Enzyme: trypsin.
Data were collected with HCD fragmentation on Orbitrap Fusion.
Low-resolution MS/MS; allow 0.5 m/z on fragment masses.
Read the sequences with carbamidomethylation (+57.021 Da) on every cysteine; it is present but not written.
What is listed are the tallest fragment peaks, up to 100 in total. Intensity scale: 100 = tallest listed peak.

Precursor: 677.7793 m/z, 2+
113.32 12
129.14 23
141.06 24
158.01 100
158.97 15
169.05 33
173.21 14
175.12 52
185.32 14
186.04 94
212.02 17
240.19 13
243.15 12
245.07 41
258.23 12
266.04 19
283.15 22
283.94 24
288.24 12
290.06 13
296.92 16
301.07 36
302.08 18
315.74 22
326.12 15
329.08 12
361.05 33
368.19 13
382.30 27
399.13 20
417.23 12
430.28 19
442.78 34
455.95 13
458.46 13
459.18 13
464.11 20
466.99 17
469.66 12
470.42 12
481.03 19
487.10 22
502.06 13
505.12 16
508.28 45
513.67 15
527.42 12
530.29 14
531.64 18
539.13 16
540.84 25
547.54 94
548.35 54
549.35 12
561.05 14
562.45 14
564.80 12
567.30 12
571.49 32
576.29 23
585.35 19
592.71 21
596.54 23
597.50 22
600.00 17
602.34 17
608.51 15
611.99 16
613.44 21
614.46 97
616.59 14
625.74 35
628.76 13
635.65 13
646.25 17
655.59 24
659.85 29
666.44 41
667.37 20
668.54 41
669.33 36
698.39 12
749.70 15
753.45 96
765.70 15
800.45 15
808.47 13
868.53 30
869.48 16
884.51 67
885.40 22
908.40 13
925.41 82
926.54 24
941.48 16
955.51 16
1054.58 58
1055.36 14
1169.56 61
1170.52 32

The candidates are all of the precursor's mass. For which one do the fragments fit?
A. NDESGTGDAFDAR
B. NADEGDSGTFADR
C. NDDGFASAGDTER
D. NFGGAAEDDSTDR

Answer: B, NADEGDSGTFADR. b and y ions matched to peaks: 3 for A, 17 for B, 3 for C and 4 for D.

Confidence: confident
Explained peaks: a2 (158.01); b2-NH3 (169.05); y1 (175.12); b2 (186.04); b3-H2O (283.15); y2 (290.06); b3 (301.07); y3 (361.05); b4 (430.28); a5 (459.18); b5 (487.10); y4 (508.28); y11^2 or b6-NH3 (585.35); b6 (602.34); y6 (666.44); y6 13C (667.37); prec-H2O^2 (668.54); y7 (753.45); y8 (868.53); y8 13C (869.48); y9 (925.41); y9 13C (926.54); y10 (1054.58); y11 (1169.56); y11 13C (1170.52)